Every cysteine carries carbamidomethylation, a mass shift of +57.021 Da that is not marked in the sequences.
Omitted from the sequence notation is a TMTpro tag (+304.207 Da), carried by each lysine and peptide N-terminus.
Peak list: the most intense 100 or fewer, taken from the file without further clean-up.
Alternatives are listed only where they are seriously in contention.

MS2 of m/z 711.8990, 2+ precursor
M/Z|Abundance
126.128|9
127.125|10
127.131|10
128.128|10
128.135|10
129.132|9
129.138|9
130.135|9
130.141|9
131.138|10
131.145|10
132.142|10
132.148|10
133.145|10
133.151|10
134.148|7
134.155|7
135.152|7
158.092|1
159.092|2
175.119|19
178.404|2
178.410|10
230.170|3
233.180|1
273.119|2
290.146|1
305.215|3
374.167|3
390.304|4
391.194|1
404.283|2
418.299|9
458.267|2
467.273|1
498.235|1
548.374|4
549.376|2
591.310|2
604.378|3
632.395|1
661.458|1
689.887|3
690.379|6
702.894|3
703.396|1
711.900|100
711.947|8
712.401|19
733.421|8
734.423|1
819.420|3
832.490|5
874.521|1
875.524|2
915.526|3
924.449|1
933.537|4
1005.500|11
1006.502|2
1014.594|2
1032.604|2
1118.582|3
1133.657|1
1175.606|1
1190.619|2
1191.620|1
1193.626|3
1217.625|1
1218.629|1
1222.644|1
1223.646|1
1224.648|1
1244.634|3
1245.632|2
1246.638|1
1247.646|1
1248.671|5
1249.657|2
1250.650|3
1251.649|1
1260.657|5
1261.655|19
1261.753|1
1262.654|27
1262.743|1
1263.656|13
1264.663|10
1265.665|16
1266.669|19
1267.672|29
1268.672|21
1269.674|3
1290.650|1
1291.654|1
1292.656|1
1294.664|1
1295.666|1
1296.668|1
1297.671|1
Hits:
1) LWEVTVTDR (0.99)
Modified residues: only the fixed ones
Elemental formula: C58[13C]7H104N14[15N]2O19
Calculated monoisotopic mass: 1421.7839 Da
Precursor mass error: -0.3 ppm
Share of listed intensity explained: 62%
Bonds covered: 8 of 8
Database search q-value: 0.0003
Taxon: Homo sapiens
Measured neutral mass: 1421.783 Da
Stretches of unproven order: none
Assignments: y1 (175.119), y2 (290.146), y3 (391.194), y5 (591.310), y6 (690.379), y7 (819.420), y8 (1005.500), b1 (418.299), b2 (604.378), b3 (733.421), b4 (832.490), b5 (933.537), b6 (1032.604), b7 (1133.657), b8 (1248.671), y1-NH3 (158.092), y2-NH3 (273.119), y3-NH3 (374.167), b5-H2O (915.526), b6-H2O (1014.594), a1 (390.304), p-H2O++ (702.894), p++ (711.900), Imm-W (159.092), tag ion (305.215), tag reporter (126.128), tag reporter (127.125), tag reporter (127.131), tag reporter (128.128), tag reporter (128.135), tag reporter (129.132), tag reporter (129.138), tag reporter (130.135), tag reporter (130.141), tag reporter (131.138), tag reporter (131.145), tag reporter (132.142), tag reporter (132.148), tag reporter (133.145), tag reporter (133.151), tag reporter (134.148), tag reporter (134.155), tag reporter (135.152), p-H2O++ isotope (703.396), p++ isotope (712.401), b3 isotope (734.423), y8 isotope (1006.502)

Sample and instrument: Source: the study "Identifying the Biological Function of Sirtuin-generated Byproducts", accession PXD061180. Sample: Homo sapiens. Conditions of this sample: strain: HCT116; material: cell lysate; extract: soluble fraction after 48-58 °C heat gradient; multiplexed treatments: water control, O-acetyl-ADP-ribose, ADP-ribose, nicotinamide, NAD, AMP (1 mM each). Digested with trypsin. Run on Orbitrap Fusion Lumos, fragmented with HCD.